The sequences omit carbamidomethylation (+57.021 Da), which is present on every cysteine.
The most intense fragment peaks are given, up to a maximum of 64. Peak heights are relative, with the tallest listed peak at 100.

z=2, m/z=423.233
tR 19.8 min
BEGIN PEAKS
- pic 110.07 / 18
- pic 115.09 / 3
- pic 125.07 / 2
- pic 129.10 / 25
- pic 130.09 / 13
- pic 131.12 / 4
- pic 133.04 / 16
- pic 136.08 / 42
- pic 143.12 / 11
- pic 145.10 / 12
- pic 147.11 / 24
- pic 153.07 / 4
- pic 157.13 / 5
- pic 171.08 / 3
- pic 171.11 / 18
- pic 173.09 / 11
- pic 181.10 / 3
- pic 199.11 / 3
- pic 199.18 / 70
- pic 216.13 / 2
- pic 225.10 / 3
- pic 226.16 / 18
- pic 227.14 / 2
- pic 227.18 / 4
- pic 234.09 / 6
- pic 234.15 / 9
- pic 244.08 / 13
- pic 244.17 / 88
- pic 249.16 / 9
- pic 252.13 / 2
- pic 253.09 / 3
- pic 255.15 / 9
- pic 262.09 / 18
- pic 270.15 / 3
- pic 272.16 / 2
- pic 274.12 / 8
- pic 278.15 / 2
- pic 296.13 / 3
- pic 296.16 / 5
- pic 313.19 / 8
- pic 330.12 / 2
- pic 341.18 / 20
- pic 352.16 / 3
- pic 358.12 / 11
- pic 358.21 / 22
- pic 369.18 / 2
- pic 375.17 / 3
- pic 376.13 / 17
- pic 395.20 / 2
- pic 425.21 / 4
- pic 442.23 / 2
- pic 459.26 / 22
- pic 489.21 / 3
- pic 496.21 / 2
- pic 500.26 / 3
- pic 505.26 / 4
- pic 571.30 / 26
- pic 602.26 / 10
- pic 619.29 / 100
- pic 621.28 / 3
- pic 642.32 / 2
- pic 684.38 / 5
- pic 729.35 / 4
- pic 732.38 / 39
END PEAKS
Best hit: IICTNPK
Confidence: confident
Monoisotopic mass: 844.4477 Da
Bond coverage: 6 of 6
Order not shown by the fragments: none
Fragment ions:
BEGIN PEAKS
- pic 110.07 / 18 ?
- pic 115.09 / 3 ?
- pic 125.07 / 2 ?
- pic 129.10 / 25 y1-H2O
- pic 130.09 / 13 y1-NH3
- pic 131.12 / 4 ?
- pic 133.04 / 16 immonium C(cam)
- pic 136.08 / 42 ?
- pic 143.12 / 11 ?
- pic 145.10 / 12 ?
- pic 147.11 / 24 y1
- pic 153.07 / 4 ?
- pic 157.13 / 5 ?
- pic 171.08 / 3 ?
- pic 171.11 / 18 ?
- pic 173.09 / 11 ?
- pic 181.10 / 3 ?
- pic 199.11 / 3 ?
- pic 199.18 / 70 a2
- pic 216.13 / 2 ?
- pic 225.10 / 3 ?
- pic 226.16 / 18 y2-H2O
- pic 227.14 / 2 y2-NH3
- pic 227.18 / 4 b2
- pic 234.09 / 6 int CT-CO
- pic 234.15 / 9 ?
- pic 244.08 / 13 int CT-H2O
- pic 244.17 / 88 y2
- pic 249.16 / 9 ?
- pic 252.13 / 2 ?
- pic 253.09 / 3 ?
- pic 255.15 / 9 ?
- pic 262.09 / 18 int CT
- pic 270.15 / 3 ?
- pic 272.16 / 2 ?
- pic 274.12 / 8 int IC
- pic 278.15 / 2 ?
- pic 296.13 / 3 ?
- pic 296.16 / 5 ?
- pic 313.19 / 8 ?
- pic 330.12 / 2 ?
- pic 341.18 / 20 y3-NH3
- pic 352.16 / 3 ?
- pic 358.12 / 11 int CTN-H2O
- pic 358.21 / 22 y3
- pic 369.18 / 2 ?
- pic 375.17 / 3 ?
- pic 376.13 / 17 int CTN
- pic 395.20 / 2 ?
- pic 425.21 / 4 ?
- pic 442.23 / 2 y4-NH3
- pic 459.26 / 22 y4
- pic 489.21 / 3 ?
- pic 496.21 / 2 ?
- pic 500.26 / 3 ?
- pic 505.26 / 4 ?
- pic 571.30 / 26 ?
- pic 602.26 / 10 y5-NH3
- pic 619.29 / 100 y5
- pic 621.28 / 3 ?
- pic 642.32 / 2 ?
- pic 684.38 / 5 ?
- pic 729.35 / 4 ?
- pic 732.38 / 39 y6
END PEAKS

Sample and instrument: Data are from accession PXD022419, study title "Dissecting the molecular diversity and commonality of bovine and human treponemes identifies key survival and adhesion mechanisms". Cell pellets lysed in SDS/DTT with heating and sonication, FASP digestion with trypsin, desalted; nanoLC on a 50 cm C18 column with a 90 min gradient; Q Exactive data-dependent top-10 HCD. Sample details: organism: Treponema sp. T19; material: cell pellet. Proteolysis was carried out with trypsin. Data were collected on Q Exactive.